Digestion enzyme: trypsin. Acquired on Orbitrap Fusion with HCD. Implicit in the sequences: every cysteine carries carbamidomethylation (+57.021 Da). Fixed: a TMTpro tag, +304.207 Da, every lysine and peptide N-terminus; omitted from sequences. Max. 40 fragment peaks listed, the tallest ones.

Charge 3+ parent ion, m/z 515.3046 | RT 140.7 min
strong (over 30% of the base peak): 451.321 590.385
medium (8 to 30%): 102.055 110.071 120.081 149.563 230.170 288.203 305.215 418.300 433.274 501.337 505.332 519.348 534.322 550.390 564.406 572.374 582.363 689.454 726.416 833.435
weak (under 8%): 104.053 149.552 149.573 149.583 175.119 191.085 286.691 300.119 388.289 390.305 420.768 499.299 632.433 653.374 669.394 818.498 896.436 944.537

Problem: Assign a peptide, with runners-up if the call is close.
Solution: LTAVEGSMK
How sure: 0.99
Close rivals: none close

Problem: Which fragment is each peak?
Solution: 451.321 y1, 582.363 y2, 669.394 y3, 726.416 y4, 418.300 b1, 519.348 b2, 590.385 b3, 689.454 b4, 818.498 b5, 501.337 b2-H2O, 572.374 b3-H2O, 944.537 b7-H2O, 390.305 a1, 102.055 imm(E), 104.053 imm(M), 305.215 intact tag

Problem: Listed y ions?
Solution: y1, y2, y3 and y4.

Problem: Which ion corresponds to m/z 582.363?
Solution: The ion y2 accounts for m/z 582.363: the last 2 residues (MK), charge 1+.

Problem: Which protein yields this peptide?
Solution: Enhancer of mRNA-decapping protein 4 (Edc4, Q3UJB9), residues 1079 to 1087.